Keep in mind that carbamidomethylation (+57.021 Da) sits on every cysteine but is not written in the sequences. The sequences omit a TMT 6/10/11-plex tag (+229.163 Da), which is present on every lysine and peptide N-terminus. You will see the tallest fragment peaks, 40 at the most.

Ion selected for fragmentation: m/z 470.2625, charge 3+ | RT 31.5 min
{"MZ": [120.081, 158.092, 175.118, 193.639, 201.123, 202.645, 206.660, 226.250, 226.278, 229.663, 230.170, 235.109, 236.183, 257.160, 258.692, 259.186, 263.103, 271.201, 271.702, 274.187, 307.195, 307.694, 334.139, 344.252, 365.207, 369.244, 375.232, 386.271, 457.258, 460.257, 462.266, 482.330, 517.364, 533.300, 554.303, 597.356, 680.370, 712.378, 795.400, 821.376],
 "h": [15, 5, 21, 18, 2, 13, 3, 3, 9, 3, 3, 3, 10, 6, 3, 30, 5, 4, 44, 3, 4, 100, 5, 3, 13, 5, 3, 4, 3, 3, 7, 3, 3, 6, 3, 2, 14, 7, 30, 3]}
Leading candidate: RLN(+0.98)DFASTVR (prob. 99%)
Modifications: deamidation on N3; Molecular formula: C58[13C]4H102N17[15N]O19; Calculated mass: 1407.7673 Da; Backbone bonds with an ion: 8 of 9; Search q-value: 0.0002; Protein match: Cytochrome c oxidase subunit 5A, mitochondrial (COX5A, P20674); Position in protein: 98-107; Order not fixed by the main ion series: L2-N3
Labelled peaks:
| m/z | ion |
|---|---|
| 175.118 | y1 +R |
| 274.187 | y2 +V |
| 375.232 | y3 +T |
| 462.266 | y4 +S |
| 533.300 | y5 +A |
| 680.370 | y6 +F |
| 795.400 | y7 +D |
| 386.271 | b1 +R |
| 193.639 | b1++ |
| 307.694 | b3++ +LN(+0.98) |
| 365.207 | b4++ +D |
| 158.092 | y1-NH3 |
| 257.160 | y2-NH3 |
| 482.330 | b2-NH3 |
| 597.356 | b3-NH3 |
| 712.378 | b4-NH3 |
| 201.123 | internal-TV |
| 235.109 | internal-DF-CO |
| 263.103 | internal-DF |
| 334.139 | internal-DFA |
| 120.081 | imm(F) |
| 230.170 | cleaved tag |

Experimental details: The sample was obtained from Homo sapiens. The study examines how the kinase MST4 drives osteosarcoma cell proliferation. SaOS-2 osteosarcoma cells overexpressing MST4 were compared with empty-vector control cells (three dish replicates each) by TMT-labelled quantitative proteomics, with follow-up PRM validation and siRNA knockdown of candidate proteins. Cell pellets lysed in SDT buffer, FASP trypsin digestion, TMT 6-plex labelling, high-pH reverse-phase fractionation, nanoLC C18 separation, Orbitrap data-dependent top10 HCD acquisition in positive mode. Experimental condition: strain: SaOS-2; material: osteosarcoma cells; tmt mix: MST4 overexpression and empty vector control, three replicates each. The protease used was trypsin. Instrument and fragmentation method: Orbitrap Fusion, HCD.